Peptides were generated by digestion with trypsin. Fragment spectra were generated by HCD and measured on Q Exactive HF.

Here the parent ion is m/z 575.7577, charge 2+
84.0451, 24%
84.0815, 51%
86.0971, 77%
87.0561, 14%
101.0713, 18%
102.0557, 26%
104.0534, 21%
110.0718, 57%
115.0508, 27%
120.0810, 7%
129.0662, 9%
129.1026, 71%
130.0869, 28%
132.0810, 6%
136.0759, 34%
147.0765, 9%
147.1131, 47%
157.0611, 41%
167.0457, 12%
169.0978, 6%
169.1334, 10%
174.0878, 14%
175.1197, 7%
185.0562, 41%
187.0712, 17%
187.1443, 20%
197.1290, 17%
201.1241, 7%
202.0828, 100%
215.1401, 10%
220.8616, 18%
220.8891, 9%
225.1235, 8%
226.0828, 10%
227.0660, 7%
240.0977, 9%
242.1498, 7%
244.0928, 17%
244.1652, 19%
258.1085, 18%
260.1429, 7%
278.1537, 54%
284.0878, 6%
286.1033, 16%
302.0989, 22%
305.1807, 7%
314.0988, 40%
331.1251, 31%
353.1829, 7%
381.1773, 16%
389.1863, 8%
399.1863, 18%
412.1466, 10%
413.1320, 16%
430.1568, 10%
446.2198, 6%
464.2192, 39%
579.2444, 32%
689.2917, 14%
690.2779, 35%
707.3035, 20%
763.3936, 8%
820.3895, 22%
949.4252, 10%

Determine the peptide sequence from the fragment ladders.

The neutral mass calculated from the precursor m/z 575.7577 and charge 2+ is 1149.501 Da.

The y ions, taken from the C-terminus, build up from water plus a proton (19.018):
y1 147.1131: +128.0953 = K
y2 278.1537: +131.0406 = M
y(n) 464.2192: +186.0655 = maybe W, or A + D, or E + G; order not shown
y(n) 579.2444: +115.0252 = D
y(n) 707.3035: +128.0591 = Q
y(n) 820.3895: +113.0860 = L/I
y(n) 949.4252: +129.0357 = E
MH+ - last y ion: 201.08 = maybe N + S; order not shown

b ladder (N-terminus first), start = proton (1.007):
b2 202.0828: +201.0755 = maybe N + S; order not shown
b3 331.1251: +129.0423 = E

Reading, N- to C-terminus: [gap 201.0755]ELQD[gap 186.0655]MK (unresolved stretches are given as masses). Each L may be isoleucine.

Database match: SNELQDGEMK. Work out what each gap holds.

SN accounts for the 201.0755 gap (calc. 201.075).
GE accounts for the 186.0655 gap (calc. 186.064).
Calculated mass 1149.497 Da; observed 1149.501 Da.

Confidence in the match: 99%
Interpreted peaks: 147.1131 is y1, 278.1537 is y2, 464.2192 is y4, 579.2444 is y5, 707.3035 is y6, 820.3895 is y7, 949.4252 is y8, 202.0828 is b2, 331.1251 is b3, 129.1026 is y1-18, 130.0869 is y1-17, 260.1429 is y2-18, 389.1863 is y3-18, 689.2917 is y6-18, 690.2779 is y6-17, 185.0562 is b2-17, 314.0988 is b3-17, 174.0878 is a2, 187.0712 is int. GE, 226.0828 is int. NE-18, 242.1498 is int. LQ, 244.0928 is int. NE, 284.0878 is int. DGE-18, 302.0989 is int. DGE, 430.1568 is int. QDGE, 84.0451 is immonium E-18, 84.0815 is immonium K-17, 86.0971 is immonium L/I, 87.0561 is immonium N, 101.0713 is immonium Q, 102.0557 is immonium E, 104.0534 is immonium M